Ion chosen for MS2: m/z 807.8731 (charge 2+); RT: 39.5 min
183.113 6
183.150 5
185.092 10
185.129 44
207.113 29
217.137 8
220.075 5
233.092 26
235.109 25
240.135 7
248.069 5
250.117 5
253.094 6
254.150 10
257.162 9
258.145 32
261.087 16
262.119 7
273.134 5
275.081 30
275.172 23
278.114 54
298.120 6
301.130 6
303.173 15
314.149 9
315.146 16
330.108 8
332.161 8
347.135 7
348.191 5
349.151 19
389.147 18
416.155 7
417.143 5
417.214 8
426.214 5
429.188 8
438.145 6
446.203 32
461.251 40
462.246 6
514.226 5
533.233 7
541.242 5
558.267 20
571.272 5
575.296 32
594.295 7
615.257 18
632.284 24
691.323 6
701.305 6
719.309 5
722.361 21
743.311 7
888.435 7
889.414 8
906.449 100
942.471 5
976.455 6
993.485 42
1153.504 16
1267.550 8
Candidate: LAYNC(cam)SPSFNWQK
ID confidence: firm, 99%
Mods: carbamidomethylation on C5 | Formula: C73H103N19O21S | Calculated mass: 1613.7297 Da | Error: +1.2 ppm | Bond coverage: 9 of 12 | Observed mass: 1613.732 Da | Cleavage: one end was not made by the enzyme | Order not shown by the fragments: L1-A2, P7-S8, Q12-K13
Fragment annotation: internal SP (185.092) | b2 (185.129) | internal AY-CO (207.113) | internal C(cam)S-CO (220.075) | internal AY (235.109) | internal C(cam)S (248.069) | internal YN-CO (250.117) | y2-H2O (257.162) | y2-NH3 (258.145) | internal FN (262.119) | internal NW-CO (273.134) | internal NC(cam) (275.081) | y2 (275.172) | internal YN (278.114) | internal NW (301.130) | internal PSF-H2O (314.149) | internal WQ (315.146) | internal PSF (332.161) | b3 (348.191) | internal AYN (349.151) | internal NWQ (429.188) | internal YNC(cam) (438.145) | internal PSFN (446.203) | y3 (461.251) | y4-NH3 (558.267) | y4 (575.296) | internal PSFNW (632.284) | y5 (722.361) | y7-H2O (888.435) | y7-NH3 (889.414) | y7 (906.449) | y8-NH3 (976.455) | y8 (993.485) | y9 (1153.504) | y10 (1267.550)

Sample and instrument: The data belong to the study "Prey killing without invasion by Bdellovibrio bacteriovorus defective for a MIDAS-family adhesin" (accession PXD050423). The sample: organism: Escherichia coli prey with Bdellovibrio bacteriovorus predator; strain: B. bacteriovorus HD100 Δbd0875 on E. coli S17-1; material: empty bdelloplasts enriched by Percoll gradient; genotype: predator deletion of bd0875 (MIDAS adhesin). Protease: trypsin. Run on Q Exactive, fragmented with HCD.